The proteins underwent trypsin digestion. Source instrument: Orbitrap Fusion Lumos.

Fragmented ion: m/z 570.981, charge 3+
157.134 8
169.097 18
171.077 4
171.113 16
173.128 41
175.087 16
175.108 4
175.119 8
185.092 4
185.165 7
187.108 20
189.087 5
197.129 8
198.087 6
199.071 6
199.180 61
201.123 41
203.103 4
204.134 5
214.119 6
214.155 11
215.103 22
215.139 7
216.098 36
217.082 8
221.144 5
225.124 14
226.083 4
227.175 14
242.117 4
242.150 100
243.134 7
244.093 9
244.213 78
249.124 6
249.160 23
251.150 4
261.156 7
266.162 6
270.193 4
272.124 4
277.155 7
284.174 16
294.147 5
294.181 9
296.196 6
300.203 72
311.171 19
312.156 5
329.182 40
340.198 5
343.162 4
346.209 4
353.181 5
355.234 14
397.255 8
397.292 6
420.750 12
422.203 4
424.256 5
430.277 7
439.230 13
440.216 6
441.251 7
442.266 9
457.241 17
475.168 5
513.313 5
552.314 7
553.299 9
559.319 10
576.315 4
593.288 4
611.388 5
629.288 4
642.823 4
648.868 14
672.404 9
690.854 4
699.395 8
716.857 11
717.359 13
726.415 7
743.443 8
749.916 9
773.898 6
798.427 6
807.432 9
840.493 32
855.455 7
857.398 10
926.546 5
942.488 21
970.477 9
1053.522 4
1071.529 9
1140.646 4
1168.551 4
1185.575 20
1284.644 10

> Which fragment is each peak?
ion	m/z
y2	284.174
y3	397.255
y5	611.388
y6	726.415
y7	855.455
y8	942.488
y9	1071.529
y10	1185.575
y10++	593.288
y11	1284.644
y11++	642.823
b2	227.175
y2-H2O	266.162
y9-H2O	1053.522
y10-NH3	1168.551
y12-NH3++	690.854
b3-H2O	296.196
a2	199.180

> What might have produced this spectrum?
LISIVNESEDTIIHK
Chance of being right: 99%
Another precursor seems to contribute: GIEPALEAIAR (2+, m/z 570.32): b2 171.113, y1 175.119, y4 430.277, y5 559.319, y6 672.404, y7 743.443, y8 840.493